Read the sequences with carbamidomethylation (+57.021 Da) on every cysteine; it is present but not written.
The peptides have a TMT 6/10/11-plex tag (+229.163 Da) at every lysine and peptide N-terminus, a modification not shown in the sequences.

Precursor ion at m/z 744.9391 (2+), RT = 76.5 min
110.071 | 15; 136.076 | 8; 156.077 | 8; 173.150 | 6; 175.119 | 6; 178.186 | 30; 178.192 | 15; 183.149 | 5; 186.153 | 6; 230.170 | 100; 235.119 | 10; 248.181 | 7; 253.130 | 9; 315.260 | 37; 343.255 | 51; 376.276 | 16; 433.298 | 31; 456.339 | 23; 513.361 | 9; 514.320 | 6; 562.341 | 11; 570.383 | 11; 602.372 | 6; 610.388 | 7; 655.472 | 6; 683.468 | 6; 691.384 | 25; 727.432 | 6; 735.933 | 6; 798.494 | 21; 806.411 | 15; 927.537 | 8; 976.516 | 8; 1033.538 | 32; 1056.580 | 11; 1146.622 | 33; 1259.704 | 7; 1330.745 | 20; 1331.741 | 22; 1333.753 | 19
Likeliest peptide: IIGGLDEEGK (99%)
PTMs: only the fixed ones
Calculated monoisotopic mass: 1487.8601 Da
Precursor mass error: +2.4 ppm
Matched intensity: 68%
Cleavages seen: 9 of 9
From protein: Proteasome subunit beta type-1 (PSMB1, P20618)
Taxon: Homo sapiens
Termini: one end was not made by the enzyme
Residues the ladder does not order: none
Fragment annotation:
| m/z | ion |
|---|---|
| 230.17 | cleaved tag |
| 343.26 | b1 |
| 315.26 | a1 |
| 1146.62 | y9 |
| 1033.54 | y8 |
| 433.30 | y2 |
| 691.38 | y4 |
| 456.34 | b2 |
| 798.49 | b6 |
| 376.28 | y1 |
| 806.41 | y5 |
| 562.34 | y3 |
| 570.38 | b4 |
| 1056.58 | b8 |
| 513.36 | b3 |
| 976.52 | y7 |
| 927.54 | b7 |
| 655.47 | a5 |
| 735.93 | precursor-H2O^2 |
| 683.47 | b5 |

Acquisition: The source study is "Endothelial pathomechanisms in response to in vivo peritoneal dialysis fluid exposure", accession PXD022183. The sample under study is from Homo sapiens. Enzyme used for proteolysis: trypsin. The instrument in this experiment was Q Exactive; ions were fragmented by HCD.